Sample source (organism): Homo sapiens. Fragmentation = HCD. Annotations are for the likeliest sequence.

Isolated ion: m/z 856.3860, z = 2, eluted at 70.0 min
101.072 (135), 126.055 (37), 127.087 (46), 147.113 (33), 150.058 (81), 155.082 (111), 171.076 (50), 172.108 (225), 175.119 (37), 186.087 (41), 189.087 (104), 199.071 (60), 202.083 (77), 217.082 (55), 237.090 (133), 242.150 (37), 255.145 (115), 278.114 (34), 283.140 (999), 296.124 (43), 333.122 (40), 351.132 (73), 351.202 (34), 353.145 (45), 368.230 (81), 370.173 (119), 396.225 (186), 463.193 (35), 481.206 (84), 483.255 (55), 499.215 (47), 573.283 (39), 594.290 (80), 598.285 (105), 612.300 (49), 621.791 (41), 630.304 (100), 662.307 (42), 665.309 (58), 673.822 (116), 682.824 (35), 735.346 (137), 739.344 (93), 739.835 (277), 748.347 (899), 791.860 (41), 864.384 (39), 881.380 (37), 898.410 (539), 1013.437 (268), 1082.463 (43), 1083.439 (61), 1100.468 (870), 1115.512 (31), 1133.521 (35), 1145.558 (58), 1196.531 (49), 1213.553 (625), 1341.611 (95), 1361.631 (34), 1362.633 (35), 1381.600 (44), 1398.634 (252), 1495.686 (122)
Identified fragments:
| m/z | ion |
|---|---|
| 150.058 | y1 +M |
| 237.090 | y2 +S |
| 351.132 | y3 +N |
| 735.346 | y6 +RVE |
| 898.410 | y7 +Y |
| 1013.437 | y8 +D |
| 1100.468 | y9 +S |
| 1213.553 | y10 +L |
| 1341.611 | y11 +Q |
| 1398.634 | y12 +G |
| 1495.686 | y13 +P |
| 748.347 | y13++ |
| 791.860 | y14++ +S |
| 217.082 | b2 +ES |
| 499.215 | b5 +PGQ |
| 612.300 | b6 +L |
| 1133.521 | b10 |
| 1361.631 | b12 +VE |
| 333.122 | y3-H2O |
| 881.380 | y7-NH3 |
| 1082.463 | y9-H2O |
| 1083.439 | y9-NH3 |
| 1196.531 | y10-NH3 |
| 662.307 | y11-H2O++ |
| 1381.600 | y12-NH3 |
| 739.344 | y13-H2O++ |
| 739.835 | y13-NH3++ |
| 199.071 | b2-H2O |
| 296.124 | b3-H2O |
| 353.145 | b4-H2O |
| 481.206 | b5-H2O |
| 594.290 | b6-H2O |
| 1115.512 | b10-H2O |
| 189.087 | a2 |
| 127.087 | int(PG-CO) |
| 155.082 | int(PG) |
| 186.087 | int(GQ) |
| 202.083 | int(NS) |
| 242.150 | int(QL) |
| 283.140 | int(PGQ) |
| 370.173 | int(SPGQ) |
| 396.225 | int(PGQL) |
| 483.255 | int(PGQLS) |
| 598.285 | int(PGQLSD) |
| 101.072 | immonium Q |
| 1362.633 | b12 13C |
Match: ESPGQLSDYRVENSM - 0.99
Mods: none
Theoretical neutral mass: 1710.7519 Da
Precursor error: +3.2 ppm
Matched intensity: 86%
Bonds covered: 13 of 14
Protein match: Protein LEG1 homolog (LEG1, Q6P5S2)
Order taken from the database: V11-E12